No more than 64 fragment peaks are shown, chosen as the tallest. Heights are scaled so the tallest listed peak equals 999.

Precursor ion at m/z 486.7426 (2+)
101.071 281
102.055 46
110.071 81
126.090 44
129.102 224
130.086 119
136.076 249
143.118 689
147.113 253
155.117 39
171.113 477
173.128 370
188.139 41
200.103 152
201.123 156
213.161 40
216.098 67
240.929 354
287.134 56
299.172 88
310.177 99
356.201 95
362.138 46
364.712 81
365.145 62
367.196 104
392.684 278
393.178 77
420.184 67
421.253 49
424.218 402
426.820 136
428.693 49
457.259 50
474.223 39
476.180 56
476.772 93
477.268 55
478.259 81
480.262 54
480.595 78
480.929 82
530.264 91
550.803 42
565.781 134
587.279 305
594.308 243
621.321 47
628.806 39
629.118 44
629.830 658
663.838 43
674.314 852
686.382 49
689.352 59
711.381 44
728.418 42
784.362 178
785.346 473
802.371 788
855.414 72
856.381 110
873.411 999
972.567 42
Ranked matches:
- VAQSYGGYK: 99%
Modified residues: none
Precursor error: -0.6 ppm
Explained intensity: 66%
Bonds covered: 8 of 8
Protein: LIM and SH3 domain protein 1 (LASP1, Q14847)
Position in protein: 179-187
Protein's organism: Homo sapiens
Fragment assignments:
mz,ion
873.411,y8
674.314,y6
802.371,y7
143.118,a2
171.113,b2
785.346,y7-17
424.218,y4
587.279,y5
101.071,imm(Q)
392.684,y7-18^2
147.113,y1
136.076,imm(Y)
129.102,y1-18
784.362,y7-18
200.103,AQ internal
130.086,y1-17
856.381,y8-17
367.196,y3
310.177,y2
299.172,b3
393.178,y7-17^2
216.098,QS internal
365.145,SYGG internal
287.134,AQS internal
428.693,y8-17^2

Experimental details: The sample under study is from Homo sapiens. MS/MS fragmentation: HCD.